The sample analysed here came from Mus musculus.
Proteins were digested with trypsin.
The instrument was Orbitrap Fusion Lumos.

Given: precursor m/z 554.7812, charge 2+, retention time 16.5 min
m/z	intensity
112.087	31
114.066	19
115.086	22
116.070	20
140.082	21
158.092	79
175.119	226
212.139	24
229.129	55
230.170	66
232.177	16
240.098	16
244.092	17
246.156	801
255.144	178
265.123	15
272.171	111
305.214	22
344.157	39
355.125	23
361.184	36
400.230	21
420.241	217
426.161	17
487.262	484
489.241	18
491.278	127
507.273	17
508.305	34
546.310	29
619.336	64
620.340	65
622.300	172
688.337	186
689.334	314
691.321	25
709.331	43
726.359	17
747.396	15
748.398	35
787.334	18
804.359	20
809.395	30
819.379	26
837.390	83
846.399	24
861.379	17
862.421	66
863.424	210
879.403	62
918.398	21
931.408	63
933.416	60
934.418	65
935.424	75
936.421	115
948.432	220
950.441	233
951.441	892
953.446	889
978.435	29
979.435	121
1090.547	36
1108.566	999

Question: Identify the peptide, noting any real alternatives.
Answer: [TMTpro]-DSDSQPR, very strong

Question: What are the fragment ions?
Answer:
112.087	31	immonium R-NH3
114.066	19	unassigned
115.086	22	unassigned
116.070	20	unassigned
140.082	21	unassigned
158.092	79	y1-NH3
175.119	226	y1
212.139	24	unassigned
229.129	55	unassigned
230.170	66	unassigned
232.177	16	unassigned
240.098	16	unassigned
244.092	17	unassigned
246.156	801	unassigned
255.144	178	y2-NH3
265.123	15	unassigned
272.171	111	y2
305.214	22	cleaved tag
344.157	39	unassigned
355.125	23	unassigned
361.184	36	unassigned
400.230	21	y3
420.241	217	b1
426.161	17	unassigned
487.262	484	y4
489.241	18	unassigned
491.278	127	unassigned
507.273	17	b2
508.305	34	unassigned
546.310	29	unassigned
619.336	64	unassigned
620.340	65	unassigned
622.300	172	b3
688.337	186	unassigned
689.334	314	unassigned
691.321	25	b4-H2O
709.331	43	b4
726.359	17	unassigned
747.396	15	unassigned
748.398	35	unassigned
787.334	18	unassigned
804.359	20	unassigned
809.395	30	a5
819.379	26	b5-H2O
837.390	83	b5
846.399	24	unassigned
861.379	17	unassigned
862.421	66	unassigned
863.424	210	unassigned
879.403	62	unassigned
918.398	21	unassigned
931.408	63	unassigned
933.416	60	unassigned
934.418	65	unassigned
935.424	75	unassigned
936.421	115	unassigned
948.432	220	unassigned
950.441	233	unassigned
951.441	892	unassigned
953.446	889	unassigned
978.435	29	unassigned
979.435	121	unassigned
1090.547	36	unassigned
1108.566	999	unassigned
Further peaks fit a co-eluting peptide: [TMTpro]-DAQQDAR (2+), giving 246.16 [y2], 361.18 [y3], 489.24 [y4], 491.28 [b2], 619.34 [b3], 688.34 [y6], 747.40 [b4], 862.42 [b5]